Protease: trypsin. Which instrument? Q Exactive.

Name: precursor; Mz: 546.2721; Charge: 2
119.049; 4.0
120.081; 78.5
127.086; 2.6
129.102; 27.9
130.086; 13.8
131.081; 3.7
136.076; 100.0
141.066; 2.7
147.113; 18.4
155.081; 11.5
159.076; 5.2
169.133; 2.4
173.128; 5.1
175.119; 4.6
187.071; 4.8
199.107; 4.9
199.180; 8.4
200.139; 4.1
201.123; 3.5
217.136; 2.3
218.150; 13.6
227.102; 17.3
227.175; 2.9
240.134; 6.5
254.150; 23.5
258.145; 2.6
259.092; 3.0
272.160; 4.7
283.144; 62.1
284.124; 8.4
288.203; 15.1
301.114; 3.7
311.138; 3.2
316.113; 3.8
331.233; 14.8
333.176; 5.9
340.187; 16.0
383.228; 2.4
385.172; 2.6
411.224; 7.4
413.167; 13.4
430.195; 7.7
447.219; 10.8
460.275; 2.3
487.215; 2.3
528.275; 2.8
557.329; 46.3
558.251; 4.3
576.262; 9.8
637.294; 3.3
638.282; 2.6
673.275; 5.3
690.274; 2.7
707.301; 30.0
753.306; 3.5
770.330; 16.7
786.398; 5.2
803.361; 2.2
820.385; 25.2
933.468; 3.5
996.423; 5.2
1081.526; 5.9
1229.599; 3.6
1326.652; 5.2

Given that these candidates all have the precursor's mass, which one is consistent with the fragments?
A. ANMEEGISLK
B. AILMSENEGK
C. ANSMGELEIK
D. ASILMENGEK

Option D. Count the b and y ions that match: 1 for A, 4 for B, 1 for C and 9 for D.

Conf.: 99%
What each peak is: y1 at 147.113 | y3 at 333.176 | y4 at 447.219 | y5 at 576.262 | y6 at 707.301 | y7 at 820.385 | y8 at 933.468 | b2 at 159.076 | b3 at 272.160 | y1-H2O at 129.102 | y1-NH3 at 130.086 | y2-H2O at 258.145 | y4-NH3 at 430.195 | y5-H2O at 558.251 | y6-NH3 at 690.274 | y7-NH3 at 803.361 | b2-H2O at 141.066 | b3-H2O at 254.150 | a2 at 131.081 | internal ENG at 301.114